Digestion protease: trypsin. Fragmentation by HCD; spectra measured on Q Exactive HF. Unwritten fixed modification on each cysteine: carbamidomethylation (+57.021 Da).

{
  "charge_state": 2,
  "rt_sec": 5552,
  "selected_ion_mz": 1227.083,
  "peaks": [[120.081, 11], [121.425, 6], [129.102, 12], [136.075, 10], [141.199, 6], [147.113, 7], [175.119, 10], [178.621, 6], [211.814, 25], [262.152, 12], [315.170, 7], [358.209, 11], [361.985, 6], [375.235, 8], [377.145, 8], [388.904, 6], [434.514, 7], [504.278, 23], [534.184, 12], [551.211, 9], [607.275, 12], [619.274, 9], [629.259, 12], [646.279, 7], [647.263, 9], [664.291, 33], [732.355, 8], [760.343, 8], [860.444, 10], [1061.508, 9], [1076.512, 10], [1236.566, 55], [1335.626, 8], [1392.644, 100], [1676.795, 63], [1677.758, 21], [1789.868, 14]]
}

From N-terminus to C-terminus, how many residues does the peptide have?
Peptide length = 22 residues.

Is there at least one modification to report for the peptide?
No modifications to list.

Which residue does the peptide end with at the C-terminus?
Arginine, i.e. R.

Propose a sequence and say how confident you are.
SSFDNLIGNIGVCSENLEELSR
Confidence: very high

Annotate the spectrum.
1392.644 -> y12, 1676.795 -> y15, 1236.566 -> y10, 664.291 -> b6, 504.278 -> y4, 1789.868 -> y16, 534.184 -> b5-17, 262.152 -> y2, 120.081 -> F immonium, 358.209 -> y3-17, 1076.512 -> y9, 860.444 -> y7, 175.119 -> y1, 647.263 -> b6-17, 551.211 -> b5, 1061.508 -> b10, 760.343 -> b7-17, 377.145 -> int. FDN, 375.235 -> y3, 1335.626 -> y11, 646.279 -> b6-18

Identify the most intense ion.
The ion at m/z 1392.644 is y12, corresponding to the last 12 residues (GVCSENLEELSR), charge 1+.

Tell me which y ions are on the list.
y1, y2, y3, y4, y7, y9, y10, y11, y12, y15 and y16.